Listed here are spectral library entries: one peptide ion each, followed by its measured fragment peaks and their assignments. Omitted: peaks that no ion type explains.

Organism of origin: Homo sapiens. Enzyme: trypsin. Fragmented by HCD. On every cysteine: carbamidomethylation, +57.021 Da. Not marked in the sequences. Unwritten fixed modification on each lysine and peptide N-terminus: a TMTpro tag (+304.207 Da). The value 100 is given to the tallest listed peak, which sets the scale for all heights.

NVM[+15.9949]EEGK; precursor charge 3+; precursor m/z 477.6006
159.076 7 internal EG-28
187.071 3 internal EG
226.164 7 y1^2
241.082 7 internal EE-18
254.675 5 y2^2
259.075 5 internal M[+15.9949]E-18
259.093 3 internal EE
277.085 6 internal M[+15.9949]E
305.215 16 cleaved tag
391.264 5 a1
419.259 80 b1
451.321 26 y1
490.332 26 a2
508.343 79 y2
518.327 100 b2
601.364 9 b3-64
619.374 8 y3-18
637.385 16 y3
665.362 12 b3
730.407 9 b4-64
748.416 6 y4-18
766.426 15 y4
794.406 6 b4
Reliability: 99%

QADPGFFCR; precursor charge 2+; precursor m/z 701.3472
112.087 1 imm R-17
120.081 7 imm F
155.081 2 internal PG
158.092 2 y1-17
175.119 6 y1
302.149 4 internal PGF
305.215 2 cleaved tag
308.105 2 internal FC
318.122 5 y2-17
335.149 1 y2
405.279 1 a1
433.273 4 b1
449.218 2 internal PGFF
465.190 3 y3-17
482.216 1 y3
504.309 2 b2
609.246 1 internal PGFFC
619.336 21 b3
692.349 3 prec-18^2
766.331 8 y6-17
773.409 4 b5
783.357 100 y6
881.356 1 y7-17
892.485 1 a6
920.480 2 b6
Reliability: 99%

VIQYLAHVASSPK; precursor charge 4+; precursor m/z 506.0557
110.071 100 imm H
136.075 36 imm Y
181.108 6 internal AH-28
209.103 12 internal AH
209.139 8 internal HV-28
237.134 10 internal HV
274.691 65 y2^2
305.215 20 cleaved tag
308.171 11 internal AHV
322.187 6 internal LAH
376.289 9 a1
404.284 56 b1
421.255 4 internal LAHV
451.322 74 y1
485.250 4 internal YLAH
515.306 3 y7^2
517.368 29 b2
548.374 41 y2
565.338 22 b7^2
614.873 6 b8^2
635.410 3 y3
645.427 24 b3
650.396 5 b9^2
650.894 6 b9^2 isotope
684.906 4 b10-18^2
685.403 8 b10-17^2
704.429 4 y4-18
722.442 5 y4
780.496 4 a4
793.475 9 y5
808.490 21 b4
921.574 16 b5
975.581 5 b6-17
992.611 39 b6
Reliability: 99%

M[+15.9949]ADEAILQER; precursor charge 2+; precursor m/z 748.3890
158.092 5 y1-17
175.119 28 y1
287.135 4 y2-17
304.161 5 y2
305.215 5 cleaved tag
415.193 4 y3-17
528.276 4 y4-17
545.302 4 y4
574.316 8 b3-64
703.358 7 b4-64
716.390 100 prec-64^2
729.424 15 y6
774.396 16 b5-64
838.393 10 b5
858.466 39 y7
887.479 11 b6-64
951.477 4 b6
973.491 7 y8
1000.565 4 b7-64
1044.529 16 y9
Reliability: 99%